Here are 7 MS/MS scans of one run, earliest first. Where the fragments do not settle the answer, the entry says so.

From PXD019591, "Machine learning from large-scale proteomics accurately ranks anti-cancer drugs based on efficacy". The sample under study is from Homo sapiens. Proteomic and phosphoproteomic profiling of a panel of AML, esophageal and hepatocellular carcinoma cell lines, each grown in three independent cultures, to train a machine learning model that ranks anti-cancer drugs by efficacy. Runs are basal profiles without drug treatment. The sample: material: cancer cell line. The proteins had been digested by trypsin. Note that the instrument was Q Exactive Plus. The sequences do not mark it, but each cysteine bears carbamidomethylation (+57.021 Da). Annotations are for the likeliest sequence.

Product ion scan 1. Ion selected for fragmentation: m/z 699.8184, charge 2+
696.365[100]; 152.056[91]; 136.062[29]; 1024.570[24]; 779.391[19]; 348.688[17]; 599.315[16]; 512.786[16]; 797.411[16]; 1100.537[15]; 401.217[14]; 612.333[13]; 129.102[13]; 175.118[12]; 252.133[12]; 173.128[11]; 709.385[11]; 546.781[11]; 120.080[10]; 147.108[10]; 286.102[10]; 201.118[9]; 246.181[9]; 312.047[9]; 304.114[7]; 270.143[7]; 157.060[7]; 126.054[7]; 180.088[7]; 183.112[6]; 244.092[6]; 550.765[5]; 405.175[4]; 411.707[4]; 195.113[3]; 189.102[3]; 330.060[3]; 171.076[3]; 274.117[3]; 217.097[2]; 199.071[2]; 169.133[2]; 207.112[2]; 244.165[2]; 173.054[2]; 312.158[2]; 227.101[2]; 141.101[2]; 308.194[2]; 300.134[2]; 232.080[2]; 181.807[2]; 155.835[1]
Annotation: [(175.118, "y1 +R"), (401.217, "y3 +PE"), (599.315, "y5 +PT"), (696.365, "y6 +P"), (348.688, "y6²⁺"), (797.411, "y7 +T"), (779.391, "y7-H2O"), (1100.537, "y10-H3PO4"), (550.765, "y10-H3PO4²⁺"), (183.112, "b2-H2O"), (270.143, "b3-H3PO4"), (173.128, "a2"), (195.113, "internal PP"), (227.101, "internal PE"), (120.080, "imm F")]
Peptide matches:
  VTS[Phospho]FSTPPTPER | 65%
  VTSFS[Phospho]TPPTPER | 30%
Same sequence; the site is what is uncertain.

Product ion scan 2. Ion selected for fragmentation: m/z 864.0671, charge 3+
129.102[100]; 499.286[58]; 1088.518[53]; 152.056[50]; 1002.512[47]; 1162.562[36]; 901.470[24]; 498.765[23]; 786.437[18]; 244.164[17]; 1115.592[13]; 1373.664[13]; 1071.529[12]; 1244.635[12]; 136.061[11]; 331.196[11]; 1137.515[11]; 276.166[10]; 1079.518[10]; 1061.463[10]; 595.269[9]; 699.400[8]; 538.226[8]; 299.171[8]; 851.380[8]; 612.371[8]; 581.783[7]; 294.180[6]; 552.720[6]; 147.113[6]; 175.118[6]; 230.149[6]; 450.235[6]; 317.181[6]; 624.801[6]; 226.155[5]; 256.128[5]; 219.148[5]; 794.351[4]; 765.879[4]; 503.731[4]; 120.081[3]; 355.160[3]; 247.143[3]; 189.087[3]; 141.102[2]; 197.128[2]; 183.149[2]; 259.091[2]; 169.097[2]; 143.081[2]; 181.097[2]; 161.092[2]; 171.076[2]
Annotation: [(147.113, "y1 +K"), (244.164, "y2 +P"), (331.196, "y3 +S"), (499.286, "y5 +PA"), (612.371, "y6 +L"), (699.400, "y7 +S"), (786.437, "y8 +S"), (901.470, "y9 +D"), (1002.512, "y10 +T"), (1115.592, "y11 +L"), (1244.635, "y12 +E"), (1373.664, "y13 +E"), (1137.515, "y21²⁺"), (189.087, "b2 +ST"), (317.181, "b3 +K"), (552.720, "b10²⁺"), (129.102, "y1-H2O"), (226.155, "y2-H2O"), (1088.518, "y21-H3PO4²⁺"), (171.076, "b2-H2O"), (299.171, "b3-H2O"), (247.143, "b5-H2O²⁺"), (503.731, "b10-H3PO4²⁺"), (624.801, "b12-H3PO4²⁺"), (161.092, "a2"), (141.102, "internal PA-CO"), (169.097, "internal PA"), (230.149, "internal TK"), (256.128, "internal PAS"), (259.091, "internal EE")]
Peptide matches:
  STKPPS[Phospho]SHSDIEELTDSSLPASPK | 35%
  STKPPSS[Phospho]HSDIEELTDSSLPASPK | 35%
  STKPPSSHS[Phospho]DIEELTDSSLPASPK | 30%
Same sequence; the site is what is uncertain.

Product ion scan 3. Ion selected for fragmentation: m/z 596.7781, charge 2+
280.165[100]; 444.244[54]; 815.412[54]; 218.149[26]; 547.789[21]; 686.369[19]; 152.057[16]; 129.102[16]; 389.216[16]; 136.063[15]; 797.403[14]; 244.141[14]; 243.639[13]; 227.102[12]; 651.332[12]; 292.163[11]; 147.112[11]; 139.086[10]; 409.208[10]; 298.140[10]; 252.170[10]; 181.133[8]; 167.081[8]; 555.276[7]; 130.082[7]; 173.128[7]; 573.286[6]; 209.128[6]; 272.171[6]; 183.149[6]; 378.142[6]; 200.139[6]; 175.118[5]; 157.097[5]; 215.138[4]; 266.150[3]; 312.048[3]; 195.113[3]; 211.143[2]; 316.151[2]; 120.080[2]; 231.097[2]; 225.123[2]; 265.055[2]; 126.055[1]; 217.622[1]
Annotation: [(147.112, "y1 +K"), (218.149, "y2 +A"), (444.244, "y4 +PE"), (573.286, "y5 +E"), (686.369, "y6 +L"), (815.412, "y7 +E"), (265.055, "b2 +S[Phospho]P"), (378.142, "b3 +L"), (129.102, "y1-H2O"), (200.139, "y2-H2O"), (555.276, "y5-H2O"), (797.403, "y7-H2O"), (167.081, "b2-H3PO4"), (280.165, "b3-H3PO4"), (409.208, "b4-H3PO4"), (651.332, "b6-H3PO4"), (547.789, "prec-H3PO4²⁺"), (183.149, "internal PL-CO"), (211.143, "internal PL"), (227.102, "internal EP"), (298.140, "internal PEA")]
Peptide matches:
  S[Phospho]PLELEPEAK | 99%
PTMs: phosphorylation on S1; Calculated monoisotopic mass: 1191.5424 Da; Intensity explained: 70%; Bonds covered: 7 of 9; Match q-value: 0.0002

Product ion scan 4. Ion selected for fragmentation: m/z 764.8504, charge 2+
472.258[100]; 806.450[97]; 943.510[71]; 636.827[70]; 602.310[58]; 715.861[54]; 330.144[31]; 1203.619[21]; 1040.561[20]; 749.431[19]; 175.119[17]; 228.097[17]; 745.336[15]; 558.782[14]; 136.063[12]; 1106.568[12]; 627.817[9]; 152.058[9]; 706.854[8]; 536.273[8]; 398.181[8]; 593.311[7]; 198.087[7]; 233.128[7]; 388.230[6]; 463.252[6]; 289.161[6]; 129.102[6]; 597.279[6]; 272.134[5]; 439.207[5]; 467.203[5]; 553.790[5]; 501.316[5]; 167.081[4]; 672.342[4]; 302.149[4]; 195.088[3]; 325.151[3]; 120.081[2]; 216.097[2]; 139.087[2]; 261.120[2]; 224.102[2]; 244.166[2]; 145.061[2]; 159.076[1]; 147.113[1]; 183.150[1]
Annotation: [(175.119, "y1 +R"), (289.161, "y2 +N"), (388.230, "y3 +V"), (501.316, "y4 +I"), (749.431, "y6 +FT"), (806.450, "y7 +G"), (943.510, "y8 +H"), (472.258, "y8²⁺"), (1106.568, "y9 +Y"), (553.790, "y9²⁺"), (1203.619, "y10 +P"), (602.310, "y10²⁺"), (159.076, "b2 +SA"), (272.134, "y2-NH3"), (463.252, "y8-H2O²⁺"), (593.311, "y10-H2O²⁺"), (636.827, "y11-H3PO4²⁺"), (672.342, "y12-H3PO4²⁺"), (228.097, "b3-H3PO4"), (325.151, "b4-H3PO4"), (715.861, "prec-H3PO4²⁺"), (195.088, "internal HG"), (398.181, "internal PYH"), (120.081, "imm F")]
Peptide matches:
  SAS[Phospho]PYHGFTIVNR | 99%
PTMs: phosphorylation on S3; Calculated monoisotopic mass: 1527.6871 Da; Intensity explained: 77%; Bonds covered: 10 of 12; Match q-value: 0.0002

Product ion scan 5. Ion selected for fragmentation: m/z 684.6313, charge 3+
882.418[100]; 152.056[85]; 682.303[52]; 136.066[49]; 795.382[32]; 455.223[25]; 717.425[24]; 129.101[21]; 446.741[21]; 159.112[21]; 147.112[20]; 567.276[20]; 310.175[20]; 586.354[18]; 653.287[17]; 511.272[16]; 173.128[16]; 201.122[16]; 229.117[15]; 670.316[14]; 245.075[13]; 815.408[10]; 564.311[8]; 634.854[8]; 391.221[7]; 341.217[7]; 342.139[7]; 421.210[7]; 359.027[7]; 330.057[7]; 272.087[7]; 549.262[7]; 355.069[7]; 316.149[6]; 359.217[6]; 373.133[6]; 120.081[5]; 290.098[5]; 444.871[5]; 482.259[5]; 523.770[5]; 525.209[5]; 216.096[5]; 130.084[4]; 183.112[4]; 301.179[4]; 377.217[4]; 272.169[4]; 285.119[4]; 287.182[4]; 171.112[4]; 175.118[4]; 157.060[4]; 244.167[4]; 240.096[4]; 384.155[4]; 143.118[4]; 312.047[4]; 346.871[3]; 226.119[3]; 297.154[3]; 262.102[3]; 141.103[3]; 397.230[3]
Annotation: [(147.112, "y1 +K"), (310.175, "y2 +Y"), (567.276, "y4 +EQ"), (682.303, "y5 +D"), (795.382, "y6 +L"), (882.418, "y7 +S"), (129.101, "y1-H2O"), (130.084, "y1-NH3"), (421.210, "y3-NH3"), (549.262, "y4-H2O"), (342.139, "b4-H3PO4"), (455.223, "b5-H3PO4"), (670.316, "b8-H3PO4"), (216.096, "internal SGA"), (272.087, "internal SSD-H2O"), (290.098, "internal SSD"), (316.149, "internal SDI"), (373.133, "internal DEQ")]
Peptide matches:
  TGS[Phospho]NISGASSDISLDEQYK | 45%
  T[Phospho]GSNISGASSDISLDEQYK | 30%
  TGSNISGASS[Phospho]DISLDEQYK | 10%
  TGSNISGAS[Phospho]SDISLDEQYK | 5%
Same sequence; the site is what is uncertain.

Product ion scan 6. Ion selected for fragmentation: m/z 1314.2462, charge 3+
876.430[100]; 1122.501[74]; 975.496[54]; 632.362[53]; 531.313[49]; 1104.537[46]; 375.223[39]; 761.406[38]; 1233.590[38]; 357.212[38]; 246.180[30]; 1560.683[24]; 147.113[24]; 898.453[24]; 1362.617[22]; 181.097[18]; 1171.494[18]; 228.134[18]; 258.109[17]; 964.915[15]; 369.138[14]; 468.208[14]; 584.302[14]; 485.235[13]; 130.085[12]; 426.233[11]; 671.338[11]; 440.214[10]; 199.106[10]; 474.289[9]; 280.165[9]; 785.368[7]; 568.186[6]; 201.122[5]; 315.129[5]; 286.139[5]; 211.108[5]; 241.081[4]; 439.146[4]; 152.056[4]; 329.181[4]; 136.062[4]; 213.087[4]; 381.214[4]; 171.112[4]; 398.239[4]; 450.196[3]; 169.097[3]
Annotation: [(147.113, "y1 +K"), (246.180, "y2 +V"), (375.223, "y3 +E"), (474.289, "y4 +V"), (531.313, "y5 +G"), (632.362, "y6 +T"), (761.406, "y7 +E"), (876.430, "y8 +D"), (975.496, "y9 +V"), (1104.537, "y10 +E"), (1233.590, "y11 +E"), (1362.617, "y12 +E"), (1171.494, "y20²⁺"), (228.134, "b2 +VQ"), (485.235, "b5 +GEA"), (584.302, "b6 +V"), (671.338, "b7 +S"), (785.368, "b8 +N"), (898.453, "b9 +I"), (130.085, "y1-NH3"), (357.212, "y3-H2O"), (1560.683, "y14-H3PO4"), (1122.501, "y20-H3PO4²⁺"), (211.108, "b2-NH3"), (468.208, "b5-NH3"), (171.112, "internal AV"), (181.097, "internal TP-H2O"), (199.106, "internal TP"), (201.122, "internal TV"), (258.109, "internal QE"), (286.139, "internal GVE"), (315.129, "internal QGE"), (329.181, "internal TVQ"), (426.233, "internal PTVQ")]
Peptide matches:
  VQGEAVSNIQENTQTPTVQEES[Phospho]EEEEVDETGVEVK | 95%
PTMs: phosphorylation on S22; Calculated monoisotopic mass: 3939.7270 Da; Intensity explained: 91%; Bonds covered: 19 of 34

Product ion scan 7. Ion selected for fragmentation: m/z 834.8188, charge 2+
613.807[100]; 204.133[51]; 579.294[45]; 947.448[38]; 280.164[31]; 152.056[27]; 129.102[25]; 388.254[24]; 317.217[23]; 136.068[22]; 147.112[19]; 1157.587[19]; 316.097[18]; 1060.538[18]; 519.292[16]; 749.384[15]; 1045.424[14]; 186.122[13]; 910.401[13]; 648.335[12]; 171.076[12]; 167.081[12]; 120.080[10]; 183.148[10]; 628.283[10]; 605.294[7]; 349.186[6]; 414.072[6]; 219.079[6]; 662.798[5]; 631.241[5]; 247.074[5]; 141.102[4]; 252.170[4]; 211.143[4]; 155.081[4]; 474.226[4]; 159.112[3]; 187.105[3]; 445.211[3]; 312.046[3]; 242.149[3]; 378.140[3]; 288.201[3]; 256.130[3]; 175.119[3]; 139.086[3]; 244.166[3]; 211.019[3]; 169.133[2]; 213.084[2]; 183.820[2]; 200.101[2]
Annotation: [(147.112, "y1 +K"), (204.133, "y2 +G"), (317.217, "y3 +L"), (388.254, "y4 +A"), (519.292, "y5 +M"), (648.335, "y6 +E"), (749.384, "y7 +T"), (1045.424, "y9 +S[Phospho]E"), (628.283, "y11²⁺ +PL"), (247.074, "b2 +DM"), (414.072, "b3 +S[Phospho]"), (129.102, "y1-H2O"), (186.122, "y2-H2O"), (187.105, "y2-NH3"), (947.448, "y9-H3PO4"), (474.226, "y9-H3PO4²⁺"), (1060.538, "y10-H3PO4"), (1157.587, "y11-H3PO4"), (579.294, "y11-H3PO4²⁺"), (662.798, "y12-H3PO4²⁺"), (316.097, "b3-H3PO4"), (219.079, "a2"), (183.148, "internal PL-CO"), (211.143, "internal PL"), (242.149, "internal ALG"), (378.140, "internal S[Phospho]PL"), (445.211, "internal EMAL")]
Peptide matches:
  DMS[Phospho]PLS[Phospho]ETEMALGK | 98%
PTMs: phosphorylation on S3 and phosphorylation on S6; Calculated monoisotopic mass: 1667.6225 Da; Intensity explained: 59%; Bonds covered: 10 of 13; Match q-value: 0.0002